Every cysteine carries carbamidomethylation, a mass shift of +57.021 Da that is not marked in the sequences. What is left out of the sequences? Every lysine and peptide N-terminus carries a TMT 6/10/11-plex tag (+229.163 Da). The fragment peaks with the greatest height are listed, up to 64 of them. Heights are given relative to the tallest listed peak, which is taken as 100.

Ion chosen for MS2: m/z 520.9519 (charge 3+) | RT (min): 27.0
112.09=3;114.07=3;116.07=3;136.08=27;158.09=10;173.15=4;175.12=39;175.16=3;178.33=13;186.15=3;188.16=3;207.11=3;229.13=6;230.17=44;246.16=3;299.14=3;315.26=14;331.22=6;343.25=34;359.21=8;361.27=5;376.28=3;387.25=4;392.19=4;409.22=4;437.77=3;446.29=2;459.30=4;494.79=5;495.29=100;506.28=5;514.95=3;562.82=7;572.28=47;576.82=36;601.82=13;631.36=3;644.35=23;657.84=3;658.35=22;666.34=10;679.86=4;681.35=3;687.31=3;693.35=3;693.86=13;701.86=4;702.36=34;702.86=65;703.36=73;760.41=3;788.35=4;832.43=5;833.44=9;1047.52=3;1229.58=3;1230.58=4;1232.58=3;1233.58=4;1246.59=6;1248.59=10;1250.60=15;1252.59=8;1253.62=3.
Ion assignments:
175.12 y1 +R
246.16 y2 +A
409.22 y3 +Y
572.28 y4 +Y
687.31 y5 +D
788.35 y6 +T
601.82 y8++ +GK
359.21 b1 +E
387.25 b3++ +GK
437.77 b4++ +T
495.29 b5++ +D
576.82 b6++ +Y
658.35 b7++ +Y
158.09 y1-NH3
229.13 y2-NH3
392.19 y3-NH3
331.22 a1
514.95 parent-H2O+++
631.36 int. GKTD
112.09 R-NH3 immonium
136.08 Y immonium
230.17 intact tag
Suggested sequence: EGKTDYYAR (confident)
Monoisotopic mass: 1559.8350 Da
Explained intensity: 48%
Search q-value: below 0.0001
Protein: Large ribosomal subunit protein uL18 (RPL5, P46777)
Position in protein: 25-33
Species: Homo sapiens

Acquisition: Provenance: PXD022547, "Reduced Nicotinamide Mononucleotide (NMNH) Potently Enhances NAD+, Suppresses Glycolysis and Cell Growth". Biological source: Homo sapiens. Sample conditions: material: cultured cells. Digestion enzyme: trypsin. The instrument in this experiment was Orbitrap Fusion Lumos; ions were fragmented by HCD.